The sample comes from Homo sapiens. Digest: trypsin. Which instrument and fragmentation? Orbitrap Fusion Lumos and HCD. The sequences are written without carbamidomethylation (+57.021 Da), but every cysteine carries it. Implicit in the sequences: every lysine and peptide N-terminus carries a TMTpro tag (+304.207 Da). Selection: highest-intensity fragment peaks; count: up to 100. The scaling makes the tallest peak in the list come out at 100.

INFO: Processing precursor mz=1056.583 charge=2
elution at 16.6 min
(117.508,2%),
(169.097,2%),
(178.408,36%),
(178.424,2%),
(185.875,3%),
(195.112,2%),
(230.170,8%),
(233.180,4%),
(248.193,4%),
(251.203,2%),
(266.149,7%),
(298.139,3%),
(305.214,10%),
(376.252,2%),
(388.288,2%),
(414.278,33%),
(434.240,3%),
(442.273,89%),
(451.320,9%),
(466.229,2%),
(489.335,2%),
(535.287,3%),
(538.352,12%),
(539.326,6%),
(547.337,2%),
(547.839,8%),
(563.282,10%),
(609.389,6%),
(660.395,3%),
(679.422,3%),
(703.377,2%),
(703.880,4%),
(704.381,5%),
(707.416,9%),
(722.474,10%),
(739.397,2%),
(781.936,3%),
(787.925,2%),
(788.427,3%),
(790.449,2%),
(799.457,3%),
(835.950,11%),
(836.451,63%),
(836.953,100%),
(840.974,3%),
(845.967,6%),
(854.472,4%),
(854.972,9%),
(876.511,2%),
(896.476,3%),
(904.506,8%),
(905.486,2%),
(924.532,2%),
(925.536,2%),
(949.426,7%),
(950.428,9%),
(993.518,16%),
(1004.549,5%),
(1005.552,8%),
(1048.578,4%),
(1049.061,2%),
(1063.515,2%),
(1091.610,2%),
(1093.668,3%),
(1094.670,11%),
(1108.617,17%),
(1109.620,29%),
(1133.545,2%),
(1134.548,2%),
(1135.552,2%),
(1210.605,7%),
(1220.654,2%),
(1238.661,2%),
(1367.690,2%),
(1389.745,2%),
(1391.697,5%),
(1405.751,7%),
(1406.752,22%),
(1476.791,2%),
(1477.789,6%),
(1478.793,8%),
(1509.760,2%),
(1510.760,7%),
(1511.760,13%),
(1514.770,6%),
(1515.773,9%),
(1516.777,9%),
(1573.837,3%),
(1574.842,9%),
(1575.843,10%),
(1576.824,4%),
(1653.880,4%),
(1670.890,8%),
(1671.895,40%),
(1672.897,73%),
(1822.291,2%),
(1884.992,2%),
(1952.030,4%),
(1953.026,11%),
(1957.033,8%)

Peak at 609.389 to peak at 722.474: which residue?
Gap: 113.085 | Match: leucine or isoleucine (L/I) | Residue mass: 113.084

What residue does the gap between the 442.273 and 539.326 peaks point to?
That is a gap of 97.053, so it matches proline (P) (residue mass 97.053).

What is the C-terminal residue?
That is lysine (K).

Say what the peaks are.
451.320 -> y1 +K; 538.352 -> y2 +S; 609.389 -> y3 +A; 722.474 -> y4 +L; 924.532 -> y6 +SD; 1108.617 -> y8 +PS; 1405.751 -> y11 +PAE; 703.377 -> y11^2; 1476.791 -> y12 +A; 1573.837 -> y13 +P; 1670.890 -> y14 +P; 835.950 -> y14^2; 442.273 -> b1 +H; 539.326 -> b2 +P; 707.416 -> b4 +PA; 1004.549 -> b7 +PAE; 1653.880 -> y14-NH3; 414.278 -> a1; 679.422 -> a4; 266.149 -> int PPA; 298.139 -> int PAE; 434.240 -> int PPAPA; 466.229 -> int PAPAE; 563.282 -> int PPAPAE; 305.214 -> tag ion; 925.536 -> y6 iso1

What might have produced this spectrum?
HPPAPAEPSSDLASK
Match confidence: 0.99

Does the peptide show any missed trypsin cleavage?
None were missed.

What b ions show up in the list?
b1, b2, b4 and b7.

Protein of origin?
Ribosome-binding protein 1 (RRBP1, Q9P2E9), residues 1099 to 1113.